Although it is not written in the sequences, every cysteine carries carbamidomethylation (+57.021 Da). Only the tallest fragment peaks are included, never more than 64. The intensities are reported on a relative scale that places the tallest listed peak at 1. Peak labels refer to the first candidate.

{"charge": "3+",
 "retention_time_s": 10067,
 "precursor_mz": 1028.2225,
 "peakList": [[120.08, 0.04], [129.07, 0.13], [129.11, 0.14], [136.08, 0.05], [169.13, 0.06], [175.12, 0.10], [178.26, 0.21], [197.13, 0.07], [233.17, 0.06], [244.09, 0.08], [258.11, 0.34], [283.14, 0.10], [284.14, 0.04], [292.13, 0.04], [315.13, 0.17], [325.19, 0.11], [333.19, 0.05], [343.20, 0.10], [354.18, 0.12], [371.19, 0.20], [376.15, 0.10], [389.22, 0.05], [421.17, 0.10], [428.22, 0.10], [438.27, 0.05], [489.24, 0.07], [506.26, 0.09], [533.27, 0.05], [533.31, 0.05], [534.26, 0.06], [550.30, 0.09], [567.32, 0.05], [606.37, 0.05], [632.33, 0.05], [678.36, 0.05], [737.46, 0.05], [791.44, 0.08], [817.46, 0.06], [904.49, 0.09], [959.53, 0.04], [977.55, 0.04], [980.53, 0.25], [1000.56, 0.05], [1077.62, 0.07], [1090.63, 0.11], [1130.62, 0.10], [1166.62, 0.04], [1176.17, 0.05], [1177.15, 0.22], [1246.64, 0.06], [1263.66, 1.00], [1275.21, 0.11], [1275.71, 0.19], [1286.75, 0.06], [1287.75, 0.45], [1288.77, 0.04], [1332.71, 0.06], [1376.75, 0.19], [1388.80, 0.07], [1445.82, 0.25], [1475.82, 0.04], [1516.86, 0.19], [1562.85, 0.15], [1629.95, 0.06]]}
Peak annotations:
- y1 +R, 175.12
- y3 +AS, 333.19
- y9, 980.53
- y10 +W, 1166.62
- y11 +P, 1263.66
- y11^2, 632.33
- y12 +I, 1376.75
- y13 +V, 1475.82
- y14 +S, 1562.85
- y18^2, 1000.56
- y22^2, 1177.15
- y24^2 +PV, 1275.21
- b2 +GA, 129.07
- b3 +E, 258.11
- b4 +I, 371.19
- b5 +Y, 534.26
- y11-NH3, 1246.64
- a4, 343.20
- a5, 506.26
- int. PV-CO, 169.13
- int. PV, 197.13
- int. PAN, 283.14
- int. PW, 284.14
- int. PVQ, 325.19
- int. PANA, 354.18
- int. PVQI, 438.27
- int. PVPANA, 550.30
- Y immonium, 136.08
- y24^2 13C, 1275.71
First choice: GAEIYPVPANAPVQISVIPWPNHVTVASR - 99%
PTMs: none; Formula: C142H220N38O39; Calculated monoisotopic mass: 3081.6400 Da; Error: +1.8 ppm; Bond coverage: 14 of 28; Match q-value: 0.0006; Source protein: beta-N-acetylhexosaminidase (RHE_PE00391, Q2K130); Measured neutral mass: 3081.646 Da; Residues the ladder does not order: G1-A2, P6-V7, P8-A11, P12-I15, P21-V26, A27-S28

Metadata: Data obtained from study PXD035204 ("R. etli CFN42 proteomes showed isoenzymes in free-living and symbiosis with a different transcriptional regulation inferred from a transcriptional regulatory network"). The sample under study is from Rhizobium etli CFN 42. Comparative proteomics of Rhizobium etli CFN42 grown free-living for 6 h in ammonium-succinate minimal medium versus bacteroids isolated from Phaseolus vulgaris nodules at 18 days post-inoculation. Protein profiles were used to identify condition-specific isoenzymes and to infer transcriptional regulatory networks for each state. Sample details: strain: CFN42; material: free-living cells; setting: free-living culture; time: 6 h growth; medium: minimal medium with ammonium chloride and succinate. For digestion, trypsin was used. Mass spectrometer LTQ, fragmentation HCD.